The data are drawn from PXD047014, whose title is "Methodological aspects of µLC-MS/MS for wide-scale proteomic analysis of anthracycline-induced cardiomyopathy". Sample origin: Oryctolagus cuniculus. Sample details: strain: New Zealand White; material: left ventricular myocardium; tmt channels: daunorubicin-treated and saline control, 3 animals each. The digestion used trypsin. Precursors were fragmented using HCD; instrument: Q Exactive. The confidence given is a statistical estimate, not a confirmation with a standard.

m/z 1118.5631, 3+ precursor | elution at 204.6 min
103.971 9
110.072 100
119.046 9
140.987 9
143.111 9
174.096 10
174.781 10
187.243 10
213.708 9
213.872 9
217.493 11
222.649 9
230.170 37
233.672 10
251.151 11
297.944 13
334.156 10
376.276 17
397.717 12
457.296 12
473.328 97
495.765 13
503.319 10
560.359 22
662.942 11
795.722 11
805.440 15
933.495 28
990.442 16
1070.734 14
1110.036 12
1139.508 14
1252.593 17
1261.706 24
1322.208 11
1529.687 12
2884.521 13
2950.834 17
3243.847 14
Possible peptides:
1) (tmt)-GIGYGQGAGC(mmts)LSTDTGEHLGLQFQQSPK(tmt) - high, 90%
Mods: a TMT 6/10/11-plex tag on the N-terminus, methylthio (MMTS) blocking on C10 and a TMT 6/10/11-plex tag on K28 | Calculated monoisotopic mass: 3352.6586 Da | Precursor error: +2.6 ppm | Intensity explained: 59% | Bonds covered: 10 of 27 | Protein match: Cysteine and glycine rich protein 3 (CSRP3, A0A5F9CT29) | Location: 121-148
Peak identities: 376.276: y1; 473.328: y2; 560.359: y3; 1261.706: y9; 457.296: b3; 805.440: b6; 933.495: b8; 1139.508: b10; 1252.593: b11; 990.442: b18++; 251.151: int. HL; 110.072: immonium H; 230.170: cleaved tag